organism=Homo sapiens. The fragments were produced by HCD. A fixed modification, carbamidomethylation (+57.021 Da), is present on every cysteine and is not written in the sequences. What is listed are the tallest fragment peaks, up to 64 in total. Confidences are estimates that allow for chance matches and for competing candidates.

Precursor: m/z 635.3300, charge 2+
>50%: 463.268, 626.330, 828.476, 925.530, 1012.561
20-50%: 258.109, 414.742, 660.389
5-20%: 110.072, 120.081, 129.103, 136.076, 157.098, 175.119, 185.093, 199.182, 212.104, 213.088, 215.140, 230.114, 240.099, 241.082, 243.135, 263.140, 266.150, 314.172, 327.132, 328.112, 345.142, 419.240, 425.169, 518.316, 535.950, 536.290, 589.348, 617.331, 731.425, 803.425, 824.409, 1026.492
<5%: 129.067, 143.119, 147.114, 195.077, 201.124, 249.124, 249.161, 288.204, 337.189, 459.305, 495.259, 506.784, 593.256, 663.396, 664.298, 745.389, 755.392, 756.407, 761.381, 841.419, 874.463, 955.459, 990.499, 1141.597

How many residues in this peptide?
Its length is 12 residues.

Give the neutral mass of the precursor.
1268.645 Da, i.e. (m/z − 1.00728) × 2.

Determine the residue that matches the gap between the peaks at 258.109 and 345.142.
For a gap of 87.033, the match is serine (S), with residue mass 87.032.

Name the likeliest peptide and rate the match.
- QESPPAAAVRPF - fairly high

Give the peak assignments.
| m/z | ion |
|---|---|
| 463.268 | y9^2+ |
| 828.476 | y8 |
| 925.530 | y9 |
| 1012.561 | y10 |
| 626.330 | prec-H2O^2+ |
| 660.389 | y6 |
| 414.742 | y8^2+ |
| 258.109 | b2 |
| 589.348 | y5 |
| 731.425 | y7 |
| 240.099 | b2-H2O |
| 327.132 | b3-H2O |
| 230.114 | a2 |
| 241.082 | b2-NH3 |
| 120.081 | Imm-F |
| 345.142 | b3 |
| 419.240 | y3 |
| 263.140 | y2 |
| 157.098 | internal-SP-CO |
| 425.169 | b4-NH3 |
| 518.316 | y4 |
| 328.112 | b3-NH3 |
| 185.093 | internal-SP |
| 266.150 | internal-PPA |
| 1141.597 | y11 |
| 506.784 | y10^2+ |
| 990.499 | b10-NH3 |
| 593.256 | b6-NH3 |
| 495.259 | b10-H2O^2+ |
| 664.298 | b7-NH3 |
| 337.189 | internal-PPAA |